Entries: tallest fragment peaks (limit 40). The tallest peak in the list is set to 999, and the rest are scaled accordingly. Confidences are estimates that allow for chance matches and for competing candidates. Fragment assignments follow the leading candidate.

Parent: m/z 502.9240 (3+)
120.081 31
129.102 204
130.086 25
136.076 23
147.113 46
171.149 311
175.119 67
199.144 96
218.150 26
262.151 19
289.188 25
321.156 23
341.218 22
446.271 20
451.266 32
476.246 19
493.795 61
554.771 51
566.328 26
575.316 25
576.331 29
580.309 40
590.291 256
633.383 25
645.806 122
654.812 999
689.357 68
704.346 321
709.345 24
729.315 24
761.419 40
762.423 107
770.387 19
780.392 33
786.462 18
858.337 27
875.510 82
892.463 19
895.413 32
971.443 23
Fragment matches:
175.119,y1 +R
451.266,y3 +LY
580.309,y4 +E
709.345,y5 +E
780.392,y6 +A
895.413,y7 +D
554.771,y9++ +GR
590.291,y10++ +A
654.812,y11++ +E
704.346,y12++ +V
199.144,b2 +VV
321.156,y2-NH3
645.806,y11-H2O++
171.149,a2
136.076,Y immonium
What it could be:
1) VVEAGRDAEELYR (near certain)
Elemental formula: C64H103N19O23
Calculated monoisotopic mass: 1505.7474 Da
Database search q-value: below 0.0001
Protein match: Transcription antitermination protein NusB (nusB, B2UNF0)
Protein positions: 190-202
Species: Akkermansia muciniphila
Observed mass: 1505.750 Da

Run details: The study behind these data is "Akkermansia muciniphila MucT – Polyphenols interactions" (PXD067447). The sample comes from Akkermansia muciniphila ATCC BAA-835. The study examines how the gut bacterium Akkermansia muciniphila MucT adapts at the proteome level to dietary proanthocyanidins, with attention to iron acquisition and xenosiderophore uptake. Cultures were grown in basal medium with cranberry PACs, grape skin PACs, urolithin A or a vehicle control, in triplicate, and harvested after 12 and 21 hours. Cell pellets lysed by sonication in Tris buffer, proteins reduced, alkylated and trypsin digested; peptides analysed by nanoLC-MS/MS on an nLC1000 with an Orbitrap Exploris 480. The proteins underwent trypsin digestion. The spectra come from Orbitrap Exploris 480, and fragmentation was by HCD.